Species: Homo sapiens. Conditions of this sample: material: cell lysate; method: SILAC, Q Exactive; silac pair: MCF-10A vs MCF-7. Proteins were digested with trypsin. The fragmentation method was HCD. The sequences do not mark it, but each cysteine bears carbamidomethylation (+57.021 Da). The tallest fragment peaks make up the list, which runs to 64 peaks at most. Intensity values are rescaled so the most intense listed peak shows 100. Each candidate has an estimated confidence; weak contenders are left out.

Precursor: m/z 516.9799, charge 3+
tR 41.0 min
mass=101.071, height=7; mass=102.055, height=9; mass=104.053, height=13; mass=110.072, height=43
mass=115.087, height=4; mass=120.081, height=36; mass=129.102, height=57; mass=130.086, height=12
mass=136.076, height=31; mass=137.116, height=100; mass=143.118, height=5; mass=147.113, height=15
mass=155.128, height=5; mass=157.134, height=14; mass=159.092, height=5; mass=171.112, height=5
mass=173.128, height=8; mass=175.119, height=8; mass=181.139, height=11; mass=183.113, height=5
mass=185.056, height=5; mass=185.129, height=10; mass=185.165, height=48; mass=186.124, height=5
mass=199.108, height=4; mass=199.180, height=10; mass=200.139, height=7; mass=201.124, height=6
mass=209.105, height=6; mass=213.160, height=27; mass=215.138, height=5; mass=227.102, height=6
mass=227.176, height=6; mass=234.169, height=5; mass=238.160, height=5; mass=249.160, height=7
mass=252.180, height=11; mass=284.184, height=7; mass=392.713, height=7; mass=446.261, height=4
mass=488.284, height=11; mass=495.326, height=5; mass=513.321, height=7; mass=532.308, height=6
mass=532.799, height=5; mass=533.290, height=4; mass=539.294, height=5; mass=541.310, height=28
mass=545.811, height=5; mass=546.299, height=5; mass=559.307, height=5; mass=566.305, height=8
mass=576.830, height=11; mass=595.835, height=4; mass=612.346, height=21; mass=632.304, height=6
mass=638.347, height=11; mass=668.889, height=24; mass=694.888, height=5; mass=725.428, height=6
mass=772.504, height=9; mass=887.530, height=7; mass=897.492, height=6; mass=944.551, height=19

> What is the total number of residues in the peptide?
Length: 15 residues.

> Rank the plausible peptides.
VLIAAHGN[Deamidated]SLRGIVK (almost certain, 99%)

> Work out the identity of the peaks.
129.10 → y1-H2O
185.17 → a2
110.07 → imm. H
541.31 → y10(2+)
213.16 → b2
668.89 → y13(2+)
612.35 → y12(2+)
944.55 → y9
147.11 → y1
130.09 → y1-NH3
576.83 → y11(2+)
772.50 → y7
887.53 → y8
532.31 → y10-H2O(2+)
725.43 → y14(2+)
532.80 → y10-NH3(2+)
595.84 → b12(2+)
446.26 → y13(3+)